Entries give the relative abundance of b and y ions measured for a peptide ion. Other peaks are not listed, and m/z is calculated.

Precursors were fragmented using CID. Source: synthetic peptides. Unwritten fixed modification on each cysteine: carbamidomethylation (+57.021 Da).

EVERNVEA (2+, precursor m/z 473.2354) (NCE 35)
219.098  9 [y2]
229.118  6 [b2]
257.635  4 [b4++]
294.659  4 [y5++]
314.656  2 [b5++]
358.161  4 [b3]
359.180  9 [y6++]
364.190  2 [b6++]
408.714  9 [y7++]
428.712  100 [b7++]
432.209  15 [y4]
588.310  11 [y5]
628.305  36 [b5]
717.353  9 [y6]
727.373  9 [b6]
856.416  4 [b7]

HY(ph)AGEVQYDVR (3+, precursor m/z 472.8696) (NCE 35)
175.119  13 [y1]
195.111  1 [y3++]
226.570  2 [b3++]
255.081  3 [b4++]
274.187  18 [y2]
276.642  10 [y4++]
319.602  7 [b5++]
340.672  57 [y5++]
369.136  74 [b6++]
381.096  67 [b2]
389.214  25 [y3]
390.206  32 [y6++]
433.166  46 [b7++]
452.133  11 [b3]
454.727  55 [y7++]
509.154  2 [b4]
514.697  26 [b8++]
518.757  2 [y9++]
552.278  100 [y4]
572.211  9 [b9++]
621.745  7 [b10++]
638.197  55 [b5]
640.271  2 [y10++]
680.336  48 [y5]
737.265  33 [b6]
779.405  2 [y6]
865.324  10 [b7]

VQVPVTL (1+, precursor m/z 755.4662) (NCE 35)
233.150  4 [y2]
327.203  4 [b3]
424.255  2 [b4]
429.271  100 [y4]
523.324  12 [b5]
528.339  22 [y5]
624.372  25 [b6]

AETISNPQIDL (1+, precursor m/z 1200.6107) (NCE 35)
585.324  100 [y5]
616.294  7 [b6]
699.367  15 [y6]
713.346  2 [b7]
786.399  9 [y7]
841.405  15 [b8]
899.483  4 [y8]
954.489  100 [b9]
1000.531  12 [y9]
1069.516  59 [b10]
1129.573  2 [y10]

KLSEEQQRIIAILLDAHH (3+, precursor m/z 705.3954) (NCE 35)
242.186  2 [b2]
293.136  2 [y2]
329.218  5 [b3]
364.173  18 [y3]
409.730  1 [y7++]
458.261  1 [b4]
479.200  8 [y4]
500.265  9 [b8++]
556.807  15 [b9++]
587.304  2 [b5]
592.284  20 [y5]
613.349  19 [b10++]
636.383  3 [y11++]
648.867  25 [b11++]
761.951  39 [b13++]
764.441  4 [y13++]
818.452  28 [y7]
828.963  11 [y14++]
843.421  2 [b7]
876.007  96 [b15++]
889.489  18 [y8]
893.484  3 [y15++]
911.525  25 [b16++]
937.000  72 [y16++]
980.055  100 [b17++]
993.542  62 [y17++]
999.522  2 [b8]
1002.573  5 [y9]
1112.606  2 [b9]
1115.657  2 [y10]
1225.690  3 [b10]
1296.727  2 [b11]
1409.811  1 [b12]
1822.043  1 [b16]

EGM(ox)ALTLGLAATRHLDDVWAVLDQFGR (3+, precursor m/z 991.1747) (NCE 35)
368.193  1 [y6++]
379.209  3 [y3]
405.144  2 [b4]
453.246  1 [y8++]
507.267  22 [y4]
518.228  4 [b5]
546.285  2 [y9++]
595.819  2 [y10++]
619.276  3 [b6]
622.294  15 [y5]
651.348  2 [b13++]
653.333  2 [y11++]
710.846  3 [y12++]
719.877  8 [b14++]
732.360  5 [b7]
735.378  27 [y6]
767.388  7 [y13++]
776.419  11 [b15++]
789.381  7 [b8]
833.933  9 [b16++]
834.447  31 [y7]
835.918  15 [y14++]
891.446  40 [b17++]
902.465  8 [b9]
905.484  43 [y8]
913.968  10 [y15++]
940.980  30 [b18++]
964.492  43 [y16++]
973.502  31 [b10]
1000.011  4 [y17++]
1034.020  25 [b19++]
1035.529  48 [y18++]
1044.539  3 [b11]
1069.539  33 [b20++]
1091.563  56 [y9]
1092.071  35 [y19++]
1119.073  33 [b21++]
1120.582  100 [y20++]
1145.587  8 [b12]
1175.615  20 [b22++]
1177.124  25 [y21++]
1190.632  23 [y10]
1227.648  89 [y22++]
1233.128  13 [b23++]
1284.190  16 [y23++]
1297.158  5 [b24++]
1301.688  8 [b13]
1305.659  19 [y11]
1319.709  19 [y24++]
1370.692  10 [b25++]
1393.226  2 [y25++]
1399.203  4 [b26++]
1420.686  14 [y12]
1421.737  11 [y26++]
1438.747  3 [b14]
1533.770  5 [y13]
1670.828  4 [y14]

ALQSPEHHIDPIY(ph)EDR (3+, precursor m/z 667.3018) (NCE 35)
290.146  4 [y2]
313.187  3 [b3]
382.190  1 [b7++]
388.155  1 [y5++]
400.219  3 [b4]
419.188  1 [y3]
436.681  36 [y6++]
450.720  3 [b8++]
494.195  4 [y7++]
507.262  7 [b9++]
550.737  2 [y8++]
564.775  100 [b10++]
613.302  3 [b11++]
619.266  4 [y9++]
626.314  2 [b6]
662.218  2 [y4]
687.796  12 [y10++]
752.317  6 [y11++]
763.373  1 [b7]
775.302  3 [y5]
791.359  4 [b13++]
800.843  28 [y12++]
844.359  68 [y13++]
855.880  7 [b14++]
872.355  70 [y6]
900.432  34 [b8]
908.389  2 [y14++]
913.393  13 [b15++]
987.382  11 [y7]
1013.516  2 [b9]
1100.466  2 [y8]
1128.543  14 [b10]
1237.525  2 [y9]

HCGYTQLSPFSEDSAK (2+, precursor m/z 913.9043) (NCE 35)
298.097  20 [b2]
305.182  9 [y3]
355.118  2 [b3]
420.209  10 [y4]
518.182  12 [b4]
549.251  4 [y5]
619.229  7 [b5]
636.284  17 [y6]
747.288  16 [b6]
783.352  5 [y7]
805.333  2 [b14++]
840.852  2 [b15++]
845.375  15 [y15++]
860.372  62 [b7]
880.405  100 [y8]
947.404  46 [b8]
967.437  91 [y9]
1044.457  2 [b9]
1080.521  38 [y10]
1191.525  26 [b10]
1208.579  15 [y11]
1278.557  5 [b11]
1309.627  37 [y12]
1407.600  9 [b12]
1472.690  9 [y13]
1522.627  21 [b13]
1529.712  61 [y14]
1609.659  4 [b14]
1680.696  7 [b15]
1689.742  10 [y15]

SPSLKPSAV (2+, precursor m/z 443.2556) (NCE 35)
185.092  65 [b2]
189.123  4 [y2]
272.124  7 [b3]
276.155  1 [y3]
349.198  10 [b7++]
351.213  24 [y7++]
373.208  35 [y4]
384.716  32 [b8++]
385.208  25 [b4]
399.740  87 [y8++]
501.303  54 [y5]
513.303  16 [b5]
614.387  20 [y6]
697.388  7 [b7]
701.419  100 [y7]
768.425  56 [b8]
798.472  3 [y8]